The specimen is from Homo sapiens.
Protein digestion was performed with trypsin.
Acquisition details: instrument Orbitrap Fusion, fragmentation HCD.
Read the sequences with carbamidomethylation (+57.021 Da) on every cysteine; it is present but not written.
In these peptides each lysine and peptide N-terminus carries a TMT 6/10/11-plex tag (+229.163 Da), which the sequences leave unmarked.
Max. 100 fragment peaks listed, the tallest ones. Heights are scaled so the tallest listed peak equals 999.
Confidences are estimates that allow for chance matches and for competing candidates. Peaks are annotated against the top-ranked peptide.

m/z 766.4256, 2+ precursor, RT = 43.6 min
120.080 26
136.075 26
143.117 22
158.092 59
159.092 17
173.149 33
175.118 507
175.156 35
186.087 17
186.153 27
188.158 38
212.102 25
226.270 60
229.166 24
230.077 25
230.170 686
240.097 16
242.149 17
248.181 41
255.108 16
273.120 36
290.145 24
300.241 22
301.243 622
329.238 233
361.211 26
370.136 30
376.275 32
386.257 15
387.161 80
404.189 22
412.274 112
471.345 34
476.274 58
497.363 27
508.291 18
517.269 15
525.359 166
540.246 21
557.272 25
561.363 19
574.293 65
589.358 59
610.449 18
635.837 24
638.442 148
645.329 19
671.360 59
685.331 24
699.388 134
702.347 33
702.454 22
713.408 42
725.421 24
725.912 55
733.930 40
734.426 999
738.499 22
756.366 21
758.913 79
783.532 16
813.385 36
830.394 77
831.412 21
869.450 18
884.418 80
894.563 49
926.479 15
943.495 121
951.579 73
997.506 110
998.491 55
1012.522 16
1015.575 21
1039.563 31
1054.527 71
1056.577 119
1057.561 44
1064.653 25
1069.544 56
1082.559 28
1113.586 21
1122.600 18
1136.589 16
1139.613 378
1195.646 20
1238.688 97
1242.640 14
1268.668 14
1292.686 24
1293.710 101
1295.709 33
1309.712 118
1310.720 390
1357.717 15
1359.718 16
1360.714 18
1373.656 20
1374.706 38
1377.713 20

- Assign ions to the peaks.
  m/z 175.12: y1
m/z 290.15: y2
m/z 404.19: y3
m/z 517.27: y4
m/z 574.29: y5
m/z 702.35: y6
m/z 943.50: y8
m/z 1056.58: y9
m/z 329.24: b1
m/z 476.27: b2
m/z 589.36: b3
m/z 1015.58: b7
m/z 1357.72: b10
m/z 158.09: y1-NH3
m/z 273.12: y2-NH3
m/z 387.16: y3-NH3
m/z 557.27: y5-NH3
m/z 685.33: y6-NH3
m/z 813.39: y7-NH3
m/z 926.48: y8-NH3
m/z 1039.56: y9-NH3
m/z 1139.61: y10-CH4SO
m/z 412.27: b2-CH4SO
m/z 525.36: b3-CH4SO
m/z 638.44: b4-CH4SO
m/z 894.56: b6-CH4SO
m/z 951.58: b7-CH4SO
m/z 301.24: a1
m/z 561.36: a3
m/z 734.43: precursor-CH4SO 2+
m/z 230.17: tag ion

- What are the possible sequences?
  VM[Oxidation]LLQQGLNDR (99%)

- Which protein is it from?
  Condensin complex subunit 3 (NCAPG, Q9BPX3), residues 247 to 257.

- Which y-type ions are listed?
  y1, y2, y3, y4, y5, y6, y8 and y9.

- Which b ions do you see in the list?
  b1, b2, b3, b7 and b10.

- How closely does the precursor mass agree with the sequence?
  Using the theoretical m/z of 766.4268, one obtains an error of -1.6 ppm.